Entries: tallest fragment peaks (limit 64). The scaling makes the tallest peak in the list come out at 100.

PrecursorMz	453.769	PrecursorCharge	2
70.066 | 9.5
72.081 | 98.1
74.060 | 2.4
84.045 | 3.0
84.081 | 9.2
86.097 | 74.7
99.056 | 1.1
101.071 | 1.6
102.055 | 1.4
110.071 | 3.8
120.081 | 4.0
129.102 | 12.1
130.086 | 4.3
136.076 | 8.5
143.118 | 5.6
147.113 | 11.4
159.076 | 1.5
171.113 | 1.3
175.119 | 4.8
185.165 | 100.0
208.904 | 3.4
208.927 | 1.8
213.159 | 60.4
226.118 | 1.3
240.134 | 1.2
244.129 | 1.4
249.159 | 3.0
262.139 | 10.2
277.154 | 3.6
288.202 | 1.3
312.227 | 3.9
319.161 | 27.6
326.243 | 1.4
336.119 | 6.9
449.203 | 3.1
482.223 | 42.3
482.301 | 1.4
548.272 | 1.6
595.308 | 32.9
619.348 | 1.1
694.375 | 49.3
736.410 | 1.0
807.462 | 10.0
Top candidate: VLVLYGDK, 0.99
Elemental formula: C43H71N9O12
Calculated mass: 905.5222 Da
Share of listed intensity explained: 91%
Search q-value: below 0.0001
From protein: ABC transporter substrate-binding protein (RAM_25620, A0A9R0NZL4)
Location: 219-226
Neutral mass: 905.523 Da
Residues the ladder does not order: none
Matched peaks: 72.08: imm V, 84.08: imm K-NH3, 86.10: imm L/I, 129.10: y1-H2O+, 130.09: y1-NH3+, 136.08: imm Y, 147.11: y1+, 185.17: a2+, 213.16: b2+, 244.13: y2-H2O+, 249.16: internal LY-CO, 262.14: y2+, 277.15: internal LY, 312.23: b3+, 319.16: y3+, 326.24: internal LVL, 336.12: internal YGD, 449.20: internal LYGD, 482.22: y4+, 595.31: y5+, 694.38: y6+, 807.46: y7+

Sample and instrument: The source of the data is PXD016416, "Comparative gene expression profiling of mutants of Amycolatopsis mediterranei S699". The sample under study is from Amycolatopsis mediterranei S699. Experimental condition: material: cells. Protease for the digest: trypsin. The mass spectrometer used for acquisition was Q Exactive.